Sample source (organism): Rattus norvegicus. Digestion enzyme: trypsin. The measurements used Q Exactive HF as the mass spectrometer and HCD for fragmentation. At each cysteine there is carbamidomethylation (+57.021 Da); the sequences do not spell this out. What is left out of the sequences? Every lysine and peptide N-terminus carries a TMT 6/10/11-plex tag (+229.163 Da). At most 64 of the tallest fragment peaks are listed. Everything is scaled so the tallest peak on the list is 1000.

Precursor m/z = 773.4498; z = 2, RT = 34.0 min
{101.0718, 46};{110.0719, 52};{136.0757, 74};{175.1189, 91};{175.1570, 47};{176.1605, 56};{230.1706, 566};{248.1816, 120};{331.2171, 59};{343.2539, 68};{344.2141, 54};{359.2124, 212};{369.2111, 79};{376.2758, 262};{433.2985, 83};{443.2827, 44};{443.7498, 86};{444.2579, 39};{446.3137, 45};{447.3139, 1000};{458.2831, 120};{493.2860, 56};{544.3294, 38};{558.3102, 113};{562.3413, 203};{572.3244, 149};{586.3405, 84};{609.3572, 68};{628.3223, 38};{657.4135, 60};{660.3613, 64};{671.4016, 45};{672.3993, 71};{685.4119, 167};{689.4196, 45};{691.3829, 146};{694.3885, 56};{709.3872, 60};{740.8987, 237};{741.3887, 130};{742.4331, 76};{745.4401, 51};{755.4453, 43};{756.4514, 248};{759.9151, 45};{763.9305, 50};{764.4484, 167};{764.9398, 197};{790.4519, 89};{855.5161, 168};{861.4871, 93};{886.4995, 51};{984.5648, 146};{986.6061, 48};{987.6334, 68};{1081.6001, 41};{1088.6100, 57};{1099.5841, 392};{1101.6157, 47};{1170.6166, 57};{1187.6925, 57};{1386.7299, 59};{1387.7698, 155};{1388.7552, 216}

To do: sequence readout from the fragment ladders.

Precursor (2+) at m/z 773.4498: neutral mass 1544.885 Da.

Take water plus a proton (19.018) as the start and read the y series from the C-terminus:
y1 376.2758: +357.2580 = K(+229.16)
y2 447.3139: +71.0381 = A
y3 562.3413: +115.0274 = maybe D
y4 691.3829: +129.0416 = E
y5 790.4519: +99.0690 = V
y6 861.4871: +71.0352 = A
y8 1088.6100: +227.1229 = possibly A + R, or L/I + N, or Q + V (order not shown)
y9 1187.6925: +99.0825 = V
Final y -> MH+: 358.20 = E with the terminal +229.16

b series, read from the N-terminus, beginning at a proton (1.007):
b1 359.2124: +358.2051 = E with the terminal +229.16
b2 458.2831: +99.0707 = V
b3 572.3244: +114.0413 = N
b4 685.4119: +113.0875 = L/I
b5 756.4514: +71.0395 = A
b6 855.5161: +99.0647 = V
b7 984.5648: +129.0487 = E
b8 1099.5841: +115.0193 = maybe D
b9 1170.6166: +71.0325 = A
Delta (MH+ - H2O - last b): 357.27 = K(+229.16)

These steps get as far as EVNLAVE(115.0193 Da)AK, leaving the gaps open. L stands for leucine or isoleucine, which have the same mass.

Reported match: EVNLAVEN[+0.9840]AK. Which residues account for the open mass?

115.0193: N[+0.9840], 115.027 by calculation
Its calculated mass is 1544.882 Da, and the precursor gives 1544.885.

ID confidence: 99%
Fragment assignments: whole tag (230.1706), a1 (331.2171), b1 (359.2124), y1 (376.2758), y2 (447.3139), b2 (458.2831), a3 (544.3294), y3 (562.3413), b3 (572.3244), a4 (657.4135), b4 (685.4119), y4 (691.3829), b5 (756.4514), parent-H2O(2+) (764.4484), parent-NH3(2+) (764.9398), y5 (790.4519), b6 (855.5161), y6 (861.4871), b7 (984.5648), y8 (1088.6100), b8 (1099.5841), b9 (1170.6166), y9 (1187.6925)